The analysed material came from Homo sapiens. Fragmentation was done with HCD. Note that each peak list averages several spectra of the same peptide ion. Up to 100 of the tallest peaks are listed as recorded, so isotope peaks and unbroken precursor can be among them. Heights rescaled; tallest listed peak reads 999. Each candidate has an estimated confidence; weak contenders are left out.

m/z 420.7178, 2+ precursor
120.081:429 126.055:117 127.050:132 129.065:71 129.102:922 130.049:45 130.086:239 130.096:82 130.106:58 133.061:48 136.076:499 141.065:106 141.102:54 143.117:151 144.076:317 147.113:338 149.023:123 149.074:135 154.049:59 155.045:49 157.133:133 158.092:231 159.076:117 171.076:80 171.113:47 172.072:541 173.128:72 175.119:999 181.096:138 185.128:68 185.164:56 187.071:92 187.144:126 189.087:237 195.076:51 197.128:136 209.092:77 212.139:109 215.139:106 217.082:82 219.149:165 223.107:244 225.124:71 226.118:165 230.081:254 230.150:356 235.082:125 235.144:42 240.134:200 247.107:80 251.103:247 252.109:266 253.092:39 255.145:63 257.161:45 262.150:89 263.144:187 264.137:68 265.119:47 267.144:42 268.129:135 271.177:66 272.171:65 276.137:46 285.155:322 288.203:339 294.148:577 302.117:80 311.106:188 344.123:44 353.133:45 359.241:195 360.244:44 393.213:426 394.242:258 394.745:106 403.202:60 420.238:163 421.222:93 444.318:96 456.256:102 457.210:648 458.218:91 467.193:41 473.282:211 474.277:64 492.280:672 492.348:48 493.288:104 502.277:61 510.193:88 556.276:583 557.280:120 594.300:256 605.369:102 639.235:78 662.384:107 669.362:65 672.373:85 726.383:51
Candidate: NGLVYM[+15.9949]K
Probability correct: 0.99
Modified residues: oxidation on M6 | Elemental formula: C37H61N9O11S | Intensity explained: 43% | Protein match: Protein-glutamine gamma-glutamyltransferase K (TGM1, P22735) | Residues: 482-488 | Species: Homo sapiens | Stretches of unproven order: none
Peak labels:
  129.102 y1-H2O
  492.280 y4-CH4SO
  457.210 y3
  556.276 y4
  294.148 y2
  172.072 b2
  136.076 imm. Y
  393.213 y3-CH4SO
  230.150 y2-CH4SO
  147.113 y1
  285.155 b3
  144.076 a2
  130.086 y1-NH3
  268.129 b3-NH3
  557.280 y4 isotope
  662.384 y6-CH4SO
  493.288 y4-CH4SO isotope
  605.369 y5-CH4SO
  458.218 y3 isotope
  669.362 y5
  726.383 y6
  155.045 b2-NH3
  276.137 y2-H2O
  257.161 a3
  267.144 b3-H2O